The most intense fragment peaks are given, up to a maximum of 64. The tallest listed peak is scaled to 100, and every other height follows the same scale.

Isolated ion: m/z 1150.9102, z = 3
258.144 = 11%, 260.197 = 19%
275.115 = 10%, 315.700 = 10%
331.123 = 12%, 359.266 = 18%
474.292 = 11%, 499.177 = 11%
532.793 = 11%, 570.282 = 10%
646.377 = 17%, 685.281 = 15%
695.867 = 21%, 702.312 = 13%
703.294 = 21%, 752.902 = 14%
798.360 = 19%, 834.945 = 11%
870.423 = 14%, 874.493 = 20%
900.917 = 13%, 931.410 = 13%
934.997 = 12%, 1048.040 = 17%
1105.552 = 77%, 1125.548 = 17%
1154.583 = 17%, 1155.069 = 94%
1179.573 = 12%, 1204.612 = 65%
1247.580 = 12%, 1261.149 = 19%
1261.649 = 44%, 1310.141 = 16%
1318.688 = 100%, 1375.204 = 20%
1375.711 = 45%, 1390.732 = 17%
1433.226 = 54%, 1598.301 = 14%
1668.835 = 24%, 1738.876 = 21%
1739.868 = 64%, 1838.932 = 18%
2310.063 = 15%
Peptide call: SVANSQDIDLVVDANAVAYN[Deamidated]SSDVKDITADVLK (95%)
Modified residues: deamidation on N20; Mass error: +1.1 ppm; Share of listed intensity explained: 75%; Bonds covered: 17 of 32; Species: Escherichia coli; Observed mass: 3449.709 Da; Residues whose order the peaks leave open: S1-A3, N4-D7, A14-A16, Y19-N20, S21-K25, D26-I27, T28-A29, L32-K33
Fragment annotation: 258.144 (b3), 260.197 (y2), 331.123 (int. SQD), 359.266 (y3), 474.292 (y4), 646.377 (y6), 685.281 (b7-NH3), 695.867 (y13²⁺), 702.312 (b7), 798.360 (b8-NH3), 870.423 (y16²⁺), 874.493 (y8), 1048.040 (y20²⁺), 1105.552 (y21²⁺), 1125.548 (b11-NH3), 1155.069 (y22²⁺), 1204.612 (y23²⁺), 1261.149 (y24²⁺), 1261.649 (y24²⁺ iso1), 1310.141 (y25-NH3²⁺), 1318.688 (y25²⁺), 1375.204 (y26²⁺), 1375.711 (y26²⁺ iso1), 1390.732 (y13), 1668.835 (y15), 1739.868 (y16), 1838.932 (y17)

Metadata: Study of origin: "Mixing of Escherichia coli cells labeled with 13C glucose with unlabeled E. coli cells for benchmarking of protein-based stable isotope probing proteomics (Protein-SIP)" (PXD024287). The analysed material came from Escherichia coli. Conditions of this sample: strain: K-12; material: cell pellet; medium: M9 minimal medium with glucose. The proteins had been digested by trypsin. Peptides were fragmented with HCD and the spectra were recorded on Q Exactive Plus.